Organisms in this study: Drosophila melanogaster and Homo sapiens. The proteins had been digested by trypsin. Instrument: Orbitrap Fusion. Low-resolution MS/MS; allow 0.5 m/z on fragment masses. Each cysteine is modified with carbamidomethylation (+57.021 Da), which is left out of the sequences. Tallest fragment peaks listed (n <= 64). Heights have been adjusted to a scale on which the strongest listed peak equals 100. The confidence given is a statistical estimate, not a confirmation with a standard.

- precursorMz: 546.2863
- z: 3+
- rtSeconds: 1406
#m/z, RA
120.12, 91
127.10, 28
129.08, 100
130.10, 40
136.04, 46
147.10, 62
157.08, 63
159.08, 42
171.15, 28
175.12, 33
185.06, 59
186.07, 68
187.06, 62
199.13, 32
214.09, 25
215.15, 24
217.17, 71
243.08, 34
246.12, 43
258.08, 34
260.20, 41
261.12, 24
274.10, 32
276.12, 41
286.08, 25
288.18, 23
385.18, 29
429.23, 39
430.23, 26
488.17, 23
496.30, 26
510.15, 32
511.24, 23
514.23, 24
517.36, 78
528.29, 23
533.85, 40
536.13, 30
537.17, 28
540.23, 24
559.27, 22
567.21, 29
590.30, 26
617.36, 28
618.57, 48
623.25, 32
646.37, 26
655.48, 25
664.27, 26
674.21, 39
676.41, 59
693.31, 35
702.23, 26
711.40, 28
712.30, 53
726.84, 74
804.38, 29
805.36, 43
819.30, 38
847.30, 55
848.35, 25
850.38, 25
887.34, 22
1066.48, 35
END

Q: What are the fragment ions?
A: y1 at 147.10, y2 at 260.20, y4 at 536.13, y5 at 664.27, y7 at 850.38, y9 at 1066.48, y9++ at 533.85, y10++ at 590.30, y12++ at 676.41, y13++ at 726.84, y14+++ at 517.36, b2 at 185.06, b3 at 286.08, y1-H2O at 129.08, y5-H2O at 646.37, b8-H2O++ at 385.18, a2 at 157.08, a3 at 258.08, precursor-H2O+++ at 540.23, immonium F at 120.12

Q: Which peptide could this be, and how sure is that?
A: SPTDGLTDSVKFELK, 99%